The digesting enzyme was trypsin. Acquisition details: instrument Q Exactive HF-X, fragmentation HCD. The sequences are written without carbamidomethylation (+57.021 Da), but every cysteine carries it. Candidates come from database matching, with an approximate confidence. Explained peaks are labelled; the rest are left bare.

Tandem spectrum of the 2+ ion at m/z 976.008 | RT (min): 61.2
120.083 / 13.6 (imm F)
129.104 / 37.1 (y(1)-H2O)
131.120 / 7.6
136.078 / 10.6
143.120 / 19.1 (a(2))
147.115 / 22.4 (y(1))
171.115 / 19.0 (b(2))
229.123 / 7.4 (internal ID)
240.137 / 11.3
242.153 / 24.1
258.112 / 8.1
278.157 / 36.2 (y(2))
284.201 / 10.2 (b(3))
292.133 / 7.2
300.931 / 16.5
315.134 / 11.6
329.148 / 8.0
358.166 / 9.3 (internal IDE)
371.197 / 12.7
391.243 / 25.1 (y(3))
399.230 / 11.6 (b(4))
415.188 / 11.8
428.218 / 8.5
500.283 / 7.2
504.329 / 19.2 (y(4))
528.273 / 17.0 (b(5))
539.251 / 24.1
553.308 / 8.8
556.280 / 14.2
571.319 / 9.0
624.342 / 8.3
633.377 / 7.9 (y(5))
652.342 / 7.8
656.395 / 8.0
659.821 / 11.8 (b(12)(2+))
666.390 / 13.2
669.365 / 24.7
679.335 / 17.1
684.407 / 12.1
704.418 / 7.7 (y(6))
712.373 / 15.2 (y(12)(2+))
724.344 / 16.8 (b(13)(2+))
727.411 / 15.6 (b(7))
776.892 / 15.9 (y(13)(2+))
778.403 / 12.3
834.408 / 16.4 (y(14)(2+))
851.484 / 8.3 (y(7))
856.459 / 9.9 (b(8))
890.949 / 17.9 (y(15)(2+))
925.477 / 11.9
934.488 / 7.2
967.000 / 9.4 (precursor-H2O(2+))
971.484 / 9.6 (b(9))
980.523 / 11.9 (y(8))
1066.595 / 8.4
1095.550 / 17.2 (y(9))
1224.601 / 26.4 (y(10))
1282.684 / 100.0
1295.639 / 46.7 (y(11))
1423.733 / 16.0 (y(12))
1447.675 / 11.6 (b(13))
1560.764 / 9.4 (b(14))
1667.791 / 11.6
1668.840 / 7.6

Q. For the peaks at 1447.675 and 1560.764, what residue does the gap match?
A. Between the peaks lies a gap of 113.089, matching leucine or isoleucine (L/I), for which the residue mass is 113.084.

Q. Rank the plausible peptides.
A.
1. GIIDEKAEDEFAELLMK (very strong, 99%)

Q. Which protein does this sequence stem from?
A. Sugar ABC transporter ATP-binding protein (MX635_05415, A0AAW8RC61, Carnobacterium divergens), residues 362 to 378.